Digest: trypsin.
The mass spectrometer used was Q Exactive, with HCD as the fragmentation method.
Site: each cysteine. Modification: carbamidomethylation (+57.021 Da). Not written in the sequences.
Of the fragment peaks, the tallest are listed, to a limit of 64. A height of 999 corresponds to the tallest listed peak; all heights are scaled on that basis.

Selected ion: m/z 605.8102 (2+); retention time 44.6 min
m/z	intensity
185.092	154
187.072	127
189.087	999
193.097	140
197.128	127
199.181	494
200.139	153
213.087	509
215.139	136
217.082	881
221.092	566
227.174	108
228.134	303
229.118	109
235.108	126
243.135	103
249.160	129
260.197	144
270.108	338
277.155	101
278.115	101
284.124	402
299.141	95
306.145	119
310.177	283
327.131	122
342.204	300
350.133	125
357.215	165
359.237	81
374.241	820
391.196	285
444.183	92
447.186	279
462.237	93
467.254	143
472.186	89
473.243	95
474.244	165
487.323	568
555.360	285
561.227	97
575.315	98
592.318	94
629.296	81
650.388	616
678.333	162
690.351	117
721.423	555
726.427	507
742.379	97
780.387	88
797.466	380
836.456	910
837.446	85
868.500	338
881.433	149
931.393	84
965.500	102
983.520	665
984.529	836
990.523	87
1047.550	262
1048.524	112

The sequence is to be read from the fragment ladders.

The 2+ precursor ion, m/z 605.8102, has neutral mass 1209.606 Da.

y ladder, read from the C-terminal end, beginning with water plus a proton (19.018):
y2 260.197: +241.179 = a gap consistent with K + L/I
y3 374.241: +114.044 = N
y4 487.323: +113.082 = L/I
y5 650.388: +163.065 = Y
y6 721.423: +71.035 = A
y7 836.456: +115.033 = D
y9 990.523: +154.067 = a gap consistent with G + P
y10 1047.550: +57.027 = G
Step from the last y ion to MH+: 163.06 = Y

b ions read from the N-terminal end; the starting point is a proton (1.007):
b2 221.092: +220.085 = a gap consistent with G + Y
b3 278.115: +57.023 = G
b? 561.227: +283.112 = an open gap

Across the two ladders, b 278.115 to the complement of y 836.456: 97.05 = P

These singly charged ions give only part of the sequence: YGGPDAYLN[241.179 Da]. I and L are not distinguished.

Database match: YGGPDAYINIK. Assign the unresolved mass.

IK weighs 241.179, for the gap of 241.179.
Its calculated mass is 1209.603 Da, and the precursor gives 1209.606.

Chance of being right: 99%
Annotated peaks:
  836.46 y7
  374.24 y3
  650.39 y5
  487.32 y4
  221.09 b2
  721.42 y6
  284.12 internal PDA
  270.11 internal GPD
  391.20 internal YIN
  447.19 internal PDAY
  1047.55 y10
  357.22 y3-NH3
  260.20 y2
  467.25 y8++
  193.10 a2
  350.13 internal DAY
  327.13 internal GGPD
  278.12 b3
  561.23 b6
  462.24 internal AYIN
  472.19 b5-H2O
  990.52 y9
Probably co-isolated: LLDAAGNPVALR, 2+, precursor 605.35. Ions: b2 227.17, b3 342.20, y3 359.24, y5 555.36, y7 726.43, y8 797.47, y9 868.50, y10 983.52